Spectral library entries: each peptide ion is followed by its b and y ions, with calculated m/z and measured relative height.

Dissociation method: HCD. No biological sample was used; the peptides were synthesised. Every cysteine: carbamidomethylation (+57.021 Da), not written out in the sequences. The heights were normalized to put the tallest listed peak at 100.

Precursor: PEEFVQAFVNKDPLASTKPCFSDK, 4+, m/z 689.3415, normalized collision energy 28
147.113 28 y(1)
227.103 69 b(2)
262.140 7 y(2)
349.172 6 y(3)
356.145 41 b(3)
377.165 16 y(6)²⁺
491.737 6 y(8)²⁺
496.240 5 y(4)
503.214 30 b(4)
535.253 20 y(9)²⁺
569.951 10 y(15)³⁺
570.771 14 y(10)²⁺
602.282 32 b(5)
602.973 13 y(16)³⁺
627.313 8 y(11)²⁺
645.330 9 b(11)²⁺
651.996 23 y(17)³⁺
668.014 9 b(18)³⁺
675.840 92 y(12)²⁺
702.843 48 b(12)²⁺
718.361 30 y(19)³⁺
733.353 38 y(13)²⁺
751.370 42 b(13)²⁺
751.384 42 y(20)³⁺
753.324 95 y(6)
797.401 17 y(14)²⁺
800.407 40 y(21)³⁺
801.378 55 b(7)
843.421 100 y(22)³⁺
843.430 100 b(15)²⁺
854.422 56 y(15)²⁺
881.419 20 y(7)
886.435 50 y(23)³⁺
903.956 34 y(16)²⁺
948.446 24 b(8)
977.491 29 y(17)²⁺
982.466 11 y(8)
1013.009 18 y(18)²⁺
1069.498 17 y(9)
1140.535 13 y(10)

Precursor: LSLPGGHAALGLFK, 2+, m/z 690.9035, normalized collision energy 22
147.113 2 y(1)
201.123 3 b(2)
294.181 3 y(2)
314.207 1 b(3)
407.265 1 y(3)
411.260 1 b(4)
457.266 1 y(9)²⁺
464.287 2 y(4)
468.282 1 b(5)
485.777 1 y(10)²⁺
525.303 1 b(6)
534.303 100 y(11)²⁺
577.371 1 y(5)
590.846 23 y(12)²⁺
617.851 1 b(13)²⁺
634.362 4 y(13)²⁺
648.408 1 y(6)
662.362 2 b(7)
719.445 2 y(7)
733.399 1 b(8)
804.436 1 b(9)
856.504 2 y(8)
913.525 1 y(9)
917.520 2 b(10)
970.547 3 y(10)
974.542 1 b(11)
1067.600 22 y(11)
1087.626 2 b(12)
1180.684 1 y(12)
1234.694 1 b(13)

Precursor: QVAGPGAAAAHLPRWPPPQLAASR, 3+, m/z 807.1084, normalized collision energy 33
175.119 25 y(1)
228.134 25 b(2)
299.171 17 b(3)
468.767 6 y(9)²⁺
688.383 18 y(12)²⁺
744.925 14 y(13)²⁺
813.455 19 y(14)²⁺
848.973 19 y(15)²⁺
884.492 36 y(16)²⁺
920.010 45 y(17)²⁺
936.526 15 y(9)
955.529 20 y(18)²⁺
984.040 17 y(19)²⁺
1032.566 61 y(20)²⁺
1061.077 65 y(21)²⁺
1096.595 100 y(22)²⁺

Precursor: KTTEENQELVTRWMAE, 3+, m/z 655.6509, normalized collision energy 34
148.060 100 y(1)
219.098 39 y(2)
230.150 6 b(2)
331.198 4 b(3)
350.138 13 y(3)
352.167 11 b(6)²⁺
416.196 4 b(7)²⁺
460.240 10 b(4)
480.717 8 b(8)²⁺
589.283 14 b(5)
637.317 4 b(11)²⁺
692.318 12 y(5)
715.368 21 b(12)²⁺
793.366 55 y(6)
808.407 5 b(13)²⁺
831.384 18 b(7)
873.928 7 b(14)²⁺
892.435 62 y(7)
960.427 32 b(8)
1005.519 31 y(8)
1073.511 8 b(9)
1134.561 6 y(9)